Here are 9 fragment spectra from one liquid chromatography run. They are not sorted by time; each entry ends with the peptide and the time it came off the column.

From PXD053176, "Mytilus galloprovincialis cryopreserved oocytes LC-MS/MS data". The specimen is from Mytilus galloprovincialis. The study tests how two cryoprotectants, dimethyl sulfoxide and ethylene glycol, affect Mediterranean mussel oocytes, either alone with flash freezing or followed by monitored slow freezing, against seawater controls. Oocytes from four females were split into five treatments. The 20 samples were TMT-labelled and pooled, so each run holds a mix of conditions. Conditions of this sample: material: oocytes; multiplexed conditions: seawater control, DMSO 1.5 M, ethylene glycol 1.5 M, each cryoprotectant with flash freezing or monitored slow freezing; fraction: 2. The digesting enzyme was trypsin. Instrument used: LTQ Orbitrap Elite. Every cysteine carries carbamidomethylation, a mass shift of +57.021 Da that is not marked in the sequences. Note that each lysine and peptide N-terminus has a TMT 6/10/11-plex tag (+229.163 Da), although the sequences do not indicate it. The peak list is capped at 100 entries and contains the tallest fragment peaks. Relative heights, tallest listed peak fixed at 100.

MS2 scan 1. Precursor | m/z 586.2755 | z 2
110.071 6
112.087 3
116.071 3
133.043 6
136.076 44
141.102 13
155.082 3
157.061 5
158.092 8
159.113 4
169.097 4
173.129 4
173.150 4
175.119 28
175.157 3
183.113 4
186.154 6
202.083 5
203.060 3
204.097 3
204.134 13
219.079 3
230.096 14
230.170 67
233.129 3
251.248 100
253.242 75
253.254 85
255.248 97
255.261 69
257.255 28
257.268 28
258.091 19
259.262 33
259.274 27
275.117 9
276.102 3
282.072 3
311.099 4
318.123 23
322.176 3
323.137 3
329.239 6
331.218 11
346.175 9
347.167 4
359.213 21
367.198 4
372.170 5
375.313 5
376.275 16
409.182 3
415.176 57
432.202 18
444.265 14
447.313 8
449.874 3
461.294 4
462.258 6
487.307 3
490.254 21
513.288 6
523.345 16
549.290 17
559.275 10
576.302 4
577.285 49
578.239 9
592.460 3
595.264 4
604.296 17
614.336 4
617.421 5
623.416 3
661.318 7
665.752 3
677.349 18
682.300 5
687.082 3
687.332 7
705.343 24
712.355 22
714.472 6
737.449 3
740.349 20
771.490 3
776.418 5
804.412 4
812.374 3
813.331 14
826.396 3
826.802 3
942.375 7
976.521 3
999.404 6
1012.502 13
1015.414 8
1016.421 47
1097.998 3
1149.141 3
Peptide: EMSYPCR
Match probability: 95%
What each peak is: {"y(1)": 175.12, "y(3)": 432.20, "y(4)": 595.26, "y(5)": 682.30, "y(6)": 813.33, "b(1)": 359.21, "b(2)": 490.25, "b(3)": 577.29, "b(4)": 740.35, "y(1)-NH3": 158.09, "y(2)-NH3": 318.12, "y(3)-NH3": 415.18, "y(4)-NH3": 578.24, "b(3)-H2O": 559.28, "a(1)": 331.22, "a(2)": 462.26, "a(3)": 549.29, "a(4)": 712.36, "immonium R-NH3": 112.09, "immonium C(cam)": 133.04, "immonium Y": 136.08, "intact tag": 230.17}
Elution time: 69.2 minutes

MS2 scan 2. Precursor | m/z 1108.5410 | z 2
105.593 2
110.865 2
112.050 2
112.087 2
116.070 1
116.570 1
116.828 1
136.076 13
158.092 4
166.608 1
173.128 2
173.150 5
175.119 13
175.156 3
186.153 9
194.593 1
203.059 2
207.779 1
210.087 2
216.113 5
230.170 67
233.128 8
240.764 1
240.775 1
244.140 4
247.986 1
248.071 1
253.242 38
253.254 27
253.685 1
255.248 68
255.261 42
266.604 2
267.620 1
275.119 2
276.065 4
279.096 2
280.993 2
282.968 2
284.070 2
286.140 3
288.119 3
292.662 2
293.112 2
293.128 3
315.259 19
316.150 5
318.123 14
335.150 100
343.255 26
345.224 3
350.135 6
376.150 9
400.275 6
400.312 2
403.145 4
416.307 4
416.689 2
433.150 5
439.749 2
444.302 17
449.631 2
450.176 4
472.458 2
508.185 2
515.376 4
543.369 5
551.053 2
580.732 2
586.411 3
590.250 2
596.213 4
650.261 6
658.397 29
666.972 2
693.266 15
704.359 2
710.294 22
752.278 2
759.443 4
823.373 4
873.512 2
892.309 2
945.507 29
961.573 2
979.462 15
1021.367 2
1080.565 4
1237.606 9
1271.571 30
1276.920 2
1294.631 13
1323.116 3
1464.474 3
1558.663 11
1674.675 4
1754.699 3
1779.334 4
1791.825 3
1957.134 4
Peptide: LTVDTADYEGVIPYDCR
Match probability: 99%
What each peak is: {"y(1)": 175.12, "y(2)": 335.15, "y(3)": 450.18, "y(5)": 710.29, "y(6)": 823.37, "y(8)": 979.46, "y(10)": 1271.57, "y(13)": 1558.66, "b(1)": 343.26, "b(2)": 444.30, "b(3)": 543.37, "b(4)": 658.40, "b(5)": 759.44, "b(7)": 945.51, "b(9)": 1237.61, "b(10)": 1294.63, "y(1)-NH3": 158.09, "y(2)-NH3": 318.12, "y(3)-NH3": 433.15, "y(4)-NH3": 596.21, "y(5)-NH3": 693.27, "a(1)": 315.26, "a(2)": 416.31, "a(3)": 515.38, "internal DC-CO": 248.07, "internal DC": 276.07, "internal DY": 279.10, "internal EGV": 286.14, "internal DTA": 288.12, "internal YE": 293.11, "internal TVD": 316.15, "internal ADY": 350.14, "internal PYD": 376.15, "internal DTAD": 403.15, "immonium R-NH3": 112.09, "immonium Y": 136.08, "intact tag": 230.17}
Elution time: 156.7 minutes

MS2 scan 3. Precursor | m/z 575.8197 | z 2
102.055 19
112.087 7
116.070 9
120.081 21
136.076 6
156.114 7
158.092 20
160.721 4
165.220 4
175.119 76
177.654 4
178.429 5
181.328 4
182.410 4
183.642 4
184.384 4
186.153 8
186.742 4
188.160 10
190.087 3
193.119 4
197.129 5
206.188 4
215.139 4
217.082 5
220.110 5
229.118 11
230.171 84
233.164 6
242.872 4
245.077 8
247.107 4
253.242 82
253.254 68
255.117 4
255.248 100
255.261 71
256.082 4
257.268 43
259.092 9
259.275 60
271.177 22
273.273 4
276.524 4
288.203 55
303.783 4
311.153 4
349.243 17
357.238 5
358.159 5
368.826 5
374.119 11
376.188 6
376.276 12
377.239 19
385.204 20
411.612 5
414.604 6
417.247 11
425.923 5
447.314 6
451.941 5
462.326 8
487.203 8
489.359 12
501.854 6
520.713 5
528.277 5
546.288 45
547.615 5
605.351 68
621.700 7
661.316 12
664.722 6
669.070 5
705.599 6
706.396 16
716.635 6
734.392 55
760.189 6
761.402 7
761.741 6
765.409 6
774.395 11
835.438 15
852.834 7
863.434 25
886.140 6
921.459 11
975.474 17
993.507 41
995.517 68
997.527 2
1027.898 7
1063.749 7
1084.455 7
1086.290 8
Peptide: FLDEEIR
Match probability: 99%
What each peak is: {"y(1)": 175.12, "y(2)": 288.20, "y(3)": 417.25, "y(4)": 546.29, "y(5)": 661.32, "y(6)": 774.40, "b(1)": 377.24, "b(3)": 605.35, "b(4)": 734.39, "b(5)": 863.43, "y(1)-NH3": 158.09, "y(2)-NH3": 271.18, "y(4)-H2O": 528.28, "a(1)": 349.24, "a(2)": 462.33, "a(4)": 706.40, "a(5)": 835.44, "internal LDE": 358.16, "internal DEE": 374.12, "internal LDEE": 487.20, "immonium E": 102.06, "immonium R-NH3": 112.09, "immonium F": 120.08, "intact tag": 230.17}
Elution time: 112.4 minutes

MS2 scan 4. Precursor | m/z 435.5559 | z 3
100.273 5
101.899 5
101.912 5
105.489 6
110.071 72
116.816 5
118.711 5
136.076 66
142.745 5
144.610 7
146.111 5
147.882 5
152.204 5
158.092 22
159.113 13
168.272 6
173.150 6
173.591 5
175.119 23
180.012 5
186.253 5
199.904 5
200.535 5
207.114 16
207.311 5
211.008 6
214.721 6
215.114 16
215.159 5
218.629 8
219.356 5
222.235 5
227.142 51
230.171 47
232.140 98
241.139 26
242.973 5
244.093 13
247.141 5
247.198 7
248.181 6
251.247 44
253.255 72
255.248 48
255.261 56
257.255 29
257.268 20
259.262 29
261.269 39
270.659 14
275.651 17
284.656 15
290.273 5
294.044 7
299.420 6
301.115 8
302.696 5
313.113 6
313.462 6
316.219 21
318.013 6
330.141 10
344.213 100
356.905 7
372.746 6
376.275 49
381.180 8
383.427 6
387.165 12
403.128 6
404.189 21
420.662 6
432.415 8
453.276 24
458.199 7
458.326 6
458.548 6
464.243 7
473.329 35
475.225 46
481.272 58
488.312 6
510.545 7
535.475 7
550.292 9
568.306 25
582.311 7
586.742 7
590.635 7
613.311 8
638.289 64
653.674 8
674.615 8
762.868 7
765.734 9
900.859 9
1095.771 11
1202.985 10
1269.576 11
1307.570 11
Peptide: NHSVYAGDGR
Match probability: 99%
What each peak is: {"y(1)": 175.12, "y(2)": 232.14, "y(4)": 404.19, "y(5)": 475.23, "y(6)": 638.29, "b(1)": 344.21, "b(2)": 481.27, "b(2) 2+": 241.14, "b(3)": 568.31, "b(3) 2+": 284.66, "y(1)-NH3": 158.09, "y(2)-NH3": 215.11, "y(3)-NH3": 330.14, "y(4)-NH3": 387.17, "y(5)-NH3": 458.20, "b(2)-NH3": 464.24, "b(3)-H2O": 550.29, "b(3)-H2O 2+": 275.65, "a(1)": 316.22, "a(2)": 453.28, "internal AGD": 244.09, "internal AGDG": 301.12, "immonium H": 110.07, "immonium Y": 136.08, "intact tag": 230.17}
Elution time: 37.5 minutes

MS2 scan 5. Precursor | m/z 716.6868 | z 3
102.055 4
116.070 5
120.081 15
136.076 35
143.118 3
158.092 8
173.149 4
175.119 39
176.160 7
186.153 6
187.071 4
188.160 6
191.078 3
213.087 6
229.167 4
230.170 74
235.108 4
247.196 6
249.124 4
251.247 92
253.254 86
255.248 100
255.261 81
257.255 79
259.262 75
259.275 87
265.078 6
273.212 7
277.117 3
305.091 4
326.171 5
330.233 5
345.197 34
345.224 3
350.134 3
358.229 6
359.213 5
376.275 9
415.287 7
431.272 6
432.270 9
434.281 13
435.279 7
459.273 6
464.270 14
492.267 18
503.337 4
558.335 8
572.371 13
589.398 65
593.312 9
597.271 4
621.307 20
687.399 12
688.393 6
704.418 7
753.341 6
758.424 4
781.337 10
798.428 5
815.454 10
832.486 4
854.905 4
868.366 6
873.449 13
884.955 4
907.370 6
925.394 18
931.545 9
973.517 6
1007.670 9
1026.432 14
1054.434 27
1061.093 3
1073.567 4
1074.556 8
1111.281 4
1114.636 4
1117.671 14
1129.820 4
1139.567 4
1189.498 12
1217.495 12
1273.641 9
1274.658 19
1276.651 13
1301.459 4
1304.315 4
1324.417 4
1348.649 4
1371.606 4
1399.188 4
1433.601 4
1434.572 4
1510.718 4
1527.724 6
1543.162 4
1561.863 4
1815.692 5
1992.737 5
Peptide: DFECSGEYVQDGKR
Match probability: 99%
What each peak is: {"y(1)": 175.12, "y(3)": 589.40, "y(4)": 704.42, "y(5)": 832.49, "y(6)": 931.55, "y(11)": 1527.72, "b(1)": 345.20, "b(2)": 492.27, "b(3)": 621.31, "b(4)": 781.34, "b(5)": 868.37, "b(6)": 925.39, "b(7)": 1054.43, "b(8)": 1217.50, "y(1)-NH3": 158.09, "y(3)-NH3": 572.37, "y(4)-NH3": 687.40, "y(5)-NH3": 815.45, "y(11)-NH3": 1510.72, "b(6)-H2O": 907.37, "a(2)": 464.27, "a(3)": 593.31, "a(4)": 753.34, "a(7)": 1026.43, "a(8)": 1189.50, "internal CSG": 305.09, "internal GEY": 350.13, "immonium E": 102.06, "immonium F": 120.08, "immonium Y": 136.08, "intact tag": 230.17}
Elution time: 88.0 minutes

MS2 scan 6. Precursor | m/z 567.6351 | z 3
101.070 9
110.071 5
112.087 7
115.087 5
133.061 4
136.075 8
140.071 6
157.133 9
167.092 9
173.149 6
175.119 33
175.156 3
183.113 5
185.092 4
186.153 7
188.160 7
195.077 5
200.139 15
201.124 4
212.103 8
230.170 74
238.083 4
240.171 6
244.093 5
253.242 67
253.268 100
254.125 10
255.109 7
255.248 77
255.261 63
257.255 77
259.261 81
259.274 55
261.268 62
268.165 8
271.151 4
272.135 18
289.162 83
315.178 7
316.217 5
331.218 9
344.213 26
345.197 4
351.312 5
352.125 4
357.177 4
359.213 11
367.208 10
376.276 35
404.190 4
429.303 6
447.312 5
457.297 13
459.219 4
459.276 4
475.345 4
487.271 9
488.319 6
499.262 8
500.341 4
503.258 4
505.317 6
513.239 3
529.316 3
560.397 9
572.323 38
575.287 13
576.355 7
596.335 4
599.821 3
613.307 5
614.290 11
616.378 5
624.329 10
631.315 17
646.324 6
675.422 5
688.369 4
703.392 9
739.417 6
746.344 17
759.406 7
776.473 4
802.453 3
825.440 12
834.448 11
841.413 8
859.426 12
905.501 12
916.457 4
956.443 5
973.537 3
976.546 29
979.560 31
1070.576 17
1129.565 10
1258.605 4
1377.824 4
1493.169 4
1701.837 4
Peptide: NIDNRLDQVDNR
Match probability: 99%
What each peak is: {"y(1)": 175.12, "y(2)": 289.16, "y(3)": 404.19, "y(4)": 503.26, "y(5)": 631.32, "y(6)": 746.34, "y(7)": 859.43, "y(9)": 1129.57, "b(1)": 344.21, "b(2)": 457.30, "b(3)": 572.32, "b(7)": 1070.58, "b(8) 2+": 599.82, "y(2)-H2O": 271.15, "y(2)-NH3": 272.14, "y(5)-H2O": 613.31, "y(5)-NH3": 614.29, "y(7)-H2O": 841.41, "y(8)-H2O 2+": 499.26, "b(5)-NH3": 825.44, "a(1)": 316.22, "a(2)": 429.30, "internal LDQ": 357.18, "immonium Q": 101.07, "immonium R-NH3": 112.09, "intact tag": 230.17}
Elution time: 72.9 minutes

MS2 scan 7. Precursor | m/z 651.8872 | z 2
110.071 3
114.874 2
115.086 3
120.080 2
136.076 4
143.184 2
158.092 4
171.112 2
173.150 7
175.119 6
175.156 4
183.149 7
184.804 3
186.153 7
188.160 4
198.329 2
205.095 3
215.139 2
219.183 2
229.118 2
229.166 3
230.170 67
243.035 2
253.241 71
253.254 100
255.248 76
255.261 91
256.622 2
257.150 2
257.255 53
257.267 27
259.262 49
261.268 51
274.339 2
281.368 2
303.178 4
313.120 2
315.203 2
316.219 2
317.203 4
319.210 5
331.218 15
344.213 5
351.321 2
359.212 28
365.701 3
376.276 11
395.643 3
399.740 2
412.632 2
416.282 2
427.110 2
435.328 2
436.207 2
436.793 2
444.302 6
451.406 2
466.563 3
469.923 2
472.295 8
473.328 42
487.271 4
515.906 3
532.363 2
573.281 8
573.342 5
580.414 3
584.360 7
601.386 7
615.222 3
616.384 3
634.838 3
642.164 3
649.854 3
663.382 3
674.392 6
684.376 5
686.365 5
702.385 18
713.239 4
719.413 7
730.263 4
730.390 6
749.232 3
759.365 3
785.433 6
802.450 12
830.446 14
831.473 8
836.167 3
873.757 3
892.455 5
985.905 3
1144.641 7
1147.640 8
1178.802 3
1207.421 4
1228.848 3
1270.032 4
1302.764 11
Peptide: EITEQPK
Match probability: 98%
What each peak is: {"y(1)": 376.28, "y(2)": 473.33, "y(3)": 601.39, "y(5)": 831.47, "b(1)": 359.21, "b(2)": 472.30, "b(3)": 573.34, "b(4)": 702.39, "b(5)": 830.45, "y(3)-NH3": 584.36, "b(4)-H2O": 684.38, "a(1)": 331.22, "a(2)": 444.30, "a(4)": 674.39, "a(5)": 802.45, "precursor": 1302.76, "intact tag": 230.17}
Elution time: 71.9 minutes

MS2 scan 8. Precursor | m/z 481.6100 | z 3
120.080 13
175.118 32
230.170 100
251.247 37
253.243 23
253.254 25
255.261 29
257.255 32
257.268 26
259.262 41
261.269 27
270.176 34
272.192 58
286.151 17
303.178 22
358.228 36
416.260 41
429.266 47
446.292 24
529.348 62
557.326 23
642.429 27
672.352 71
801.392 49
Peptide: QAQDELLLQR
Match probability: 99%
What each peak is: {"y(1)": 175.12, "y(2)": 303.18, "y(3)": 416.26, "y(4)": 529.35, "y(5)": 642.43, "b(1)": 358.23, "b(2)": 429.27, "b(3)": 557.33, "b(4)": 672.35, "b(5)": 801.39, "y(2)-NH3": 286.15, "intact tag": 230.17}
Elution time: 97.9 minutes

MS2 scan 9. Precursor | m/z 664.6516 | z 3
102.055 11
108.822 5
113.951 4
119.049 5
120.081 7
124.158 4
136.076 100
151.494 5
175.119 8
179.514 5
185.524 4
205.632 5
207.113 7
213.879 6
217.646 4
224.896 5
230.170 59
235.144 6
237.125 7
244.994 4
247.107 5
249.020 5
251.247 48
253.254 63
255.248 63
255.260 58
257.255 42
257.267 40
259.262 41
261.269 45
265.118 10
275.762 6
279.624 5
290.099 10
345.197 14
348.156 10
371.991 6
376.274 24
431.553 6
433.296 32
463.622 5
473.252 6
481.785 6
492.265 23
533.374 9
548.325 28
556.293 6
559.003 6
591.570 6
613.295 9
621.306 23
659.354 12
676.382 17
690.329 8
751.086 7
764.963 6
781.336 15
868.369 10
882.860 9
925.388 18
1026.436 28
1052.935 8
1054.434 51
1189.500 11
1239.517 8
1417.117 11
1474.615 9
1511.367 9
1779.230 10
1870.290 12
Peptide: DFECSGEYVQDGK
Match probability: 99%
What each peak is: {"y(1)": 376.27, "y(2)": 433.30, "y(3)": 548.33, "y(4)": 676.38, "b(1)": 345.20, "b(2)": 492.27, "b(3)": 621.31, "b(4)": 781.34, "b(5)": 868.37, "b(6)": 925.39, "b(7)": 1054.43, "y(4)-NH3": 659.35, "a(7)": 1026.44, "immonium E": 102.06, "immonium F": 120.08, "immonium Y": 136.08, "intact tag": 230.17}
Elution time: 101.2 minutes